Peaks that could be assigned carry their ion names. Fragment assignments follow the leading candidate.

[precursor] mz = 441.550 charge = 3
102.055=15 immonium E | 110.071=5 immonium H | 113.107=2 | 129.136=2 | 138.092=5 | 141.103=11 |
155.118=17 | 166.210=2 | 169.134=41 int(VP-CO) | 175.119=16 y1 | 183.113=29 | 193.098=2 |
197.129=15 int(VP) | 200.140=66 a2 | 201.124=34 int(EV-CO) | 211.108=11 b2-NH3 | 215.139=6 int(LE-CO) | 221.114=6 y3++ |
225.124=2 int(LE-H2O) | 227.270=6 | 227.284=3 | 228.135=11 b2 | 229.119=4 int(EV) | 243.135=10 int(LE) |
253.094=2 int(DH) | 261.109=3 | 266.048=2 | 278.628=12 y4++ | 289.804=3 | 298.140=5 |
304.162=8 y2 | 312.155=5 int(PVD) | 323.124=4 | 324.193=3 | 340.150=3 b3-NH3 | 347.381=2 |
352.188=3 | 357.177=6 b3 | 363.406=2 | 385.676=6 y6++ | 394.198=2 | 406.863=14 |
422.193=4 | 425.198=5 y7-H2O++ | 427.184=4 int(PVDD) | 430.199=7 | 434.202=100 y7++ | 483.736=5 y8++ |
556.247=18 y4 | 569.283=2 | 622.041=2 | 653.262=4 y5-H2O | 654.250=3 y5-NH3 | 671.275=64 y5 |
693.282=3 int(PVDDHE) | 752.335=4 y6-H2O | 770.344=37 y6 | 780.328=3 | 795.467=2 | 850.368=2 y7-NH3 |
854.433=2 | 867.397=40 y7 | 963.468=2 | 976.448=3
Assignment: NLEVPVDDHER [99%]
Mods: none
Molecular formula: C55H87N17O21
Calculated monoisotopic mass: 1321.6262 Da
Bonds covered: 9 of 10
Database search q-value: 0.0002
Observed mass: 1321.628 Da
Specificity: one end was not made by the enzyme
Stretches of unproven order: N1-L2

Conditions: Digestion protease: trypsin. The spectra were recorded with HCD fragmentation.